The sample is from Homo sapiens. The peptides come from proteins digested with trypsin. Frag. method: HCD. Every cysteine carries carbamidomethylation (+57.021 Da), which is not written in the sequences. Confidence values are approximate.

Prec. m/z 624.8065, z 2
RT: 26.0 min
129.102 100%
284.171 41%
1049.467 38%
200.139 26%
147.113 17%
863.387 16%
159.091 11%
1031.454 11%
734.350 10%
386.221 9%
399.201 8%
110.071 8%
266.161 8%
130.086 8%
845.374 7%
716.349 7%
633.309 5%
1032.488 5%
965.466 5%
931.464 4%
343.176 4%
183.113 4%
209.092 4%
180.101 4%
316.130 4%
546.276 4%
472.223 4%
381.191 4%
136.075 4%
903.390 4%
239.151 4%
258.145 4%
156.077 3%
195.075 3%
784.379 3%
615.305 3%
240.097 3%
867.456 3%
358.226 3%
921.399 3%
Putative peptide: AKWETSFN(deam)HK [99%]
Modified residues: deamidation on N8 | Mass error: +4.0 ppm | Intensity explained: 84% | Protein match: Plasma serine protease inhibitor (SERPINA5, P05154) | Position in protein: 207-216
Assigned peaks:
y1-H2O+	129.102
y2+	284.171
y8+	1049.467
b2+	200.139
y1+	147.113
y7+	863.387
W immonium	159.091
y8-H2O+	1031.454
y6+	734.350
b3+	386.221
y3+	399.201
H immonium	110.071
y2-H2O+	266.161
y1-NH3+	130.086
y7-H2O+	845.374
y6-H2O+	716.349
y5+	633.309
b2-NH3+	183.113
int(WE)	316.130
y4+	546.276
y3-H2O+	381.191
a3+	358.226